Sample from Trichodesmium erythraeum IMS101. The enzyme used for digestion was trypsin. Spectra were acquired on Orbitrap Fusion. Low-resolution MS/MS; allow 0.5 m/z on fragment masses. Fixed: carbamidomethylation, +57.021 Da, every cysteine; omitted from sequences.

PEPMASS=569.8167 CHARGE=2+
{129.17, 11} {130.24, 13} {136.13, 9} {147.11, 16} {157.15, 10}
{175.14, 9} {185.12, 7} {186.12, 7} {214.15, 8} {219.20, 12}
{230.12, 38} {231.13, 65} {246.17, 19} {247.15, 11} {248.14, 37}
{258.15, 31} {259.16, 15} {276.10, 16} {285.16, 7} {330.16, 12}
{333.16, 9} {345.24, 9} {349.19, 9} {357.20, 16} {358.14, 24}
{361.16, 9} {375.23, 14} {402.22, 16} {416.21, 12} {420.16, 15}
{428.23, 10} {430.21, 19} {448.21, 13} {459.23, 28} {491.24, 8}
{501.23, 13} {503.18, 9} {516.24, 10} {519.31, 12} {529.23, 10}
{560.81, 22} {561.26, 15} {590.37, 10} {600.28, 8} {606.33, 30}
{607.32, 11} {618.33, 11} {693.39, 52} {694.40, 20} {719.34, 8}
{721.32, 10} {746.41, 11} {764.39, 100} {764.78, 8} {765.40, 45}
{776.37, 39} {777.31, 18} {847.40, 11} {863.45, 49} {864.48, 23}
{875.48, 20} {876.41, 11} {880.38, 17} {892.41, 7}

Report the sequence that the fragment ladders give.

Converting the precursor at m/z 569.8167 (2+) to neutral mass gives 1137.619 Da.

y ladder (C-terminus first), start = water + proton (19.018):
y1 147.11: +128.09 = K/Q
y2 246.17: +99.06 = V
y3 345.24: +99.07 = V
y4 402.22: +56.98 = G
y5 459.23: +57.01 = G
y6 606.33: +147.10 = F
y7 693.39: +87.06 = S
y8 764.39: +71.00 = A
y9 863.45: +99.06 = V
Beyond the last y ion, up to the whole peptide (MH+): 275.18 = possibly C(+57.02) + D, or F + K/Q, or K/Q + M(+15.99)

Reading the b ions from the N-terminus, with a proton (1.007) as the start:
b2 276.10: +275.09 = possibly C(+57.02) + D, or F + K/Q, or K/Q + M(+15.99)
b3 375.23: +99.13 = V

That gives (275.09 Da)VASFGGVV(K/Q); these steps do not settle the rest.

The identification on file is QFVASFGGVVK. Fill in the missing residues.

275.09: QF, 275.127 by calculation
Whole peptide: calculated 1137.618 Da, measured 1137.619.

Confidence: high, 99%
Identified fragments: y1 147.11, y2 246.17, y3 345.24, y4 402.22, y5 459.23, y5²⁺ 230.12, y6 606.33, y7 693.39, y8 764.39, y9 863.45, b2 276.10, b3 375.23, y1-H2O 129.17, y8-H2O 746.41, b2-H2O 258.15, b3-H2O 357.20, b3-NH3 358.14, b4-H2O 428.23, b5-NH3 516.24, b7-H2O 719.34, b8-H2O 776.37, b9-H2O 875.48, a2 248.14, precursor-H2O²⁺ 560.81, y6 13C 607.32, y7 13C 694.40, y9 13C 864.48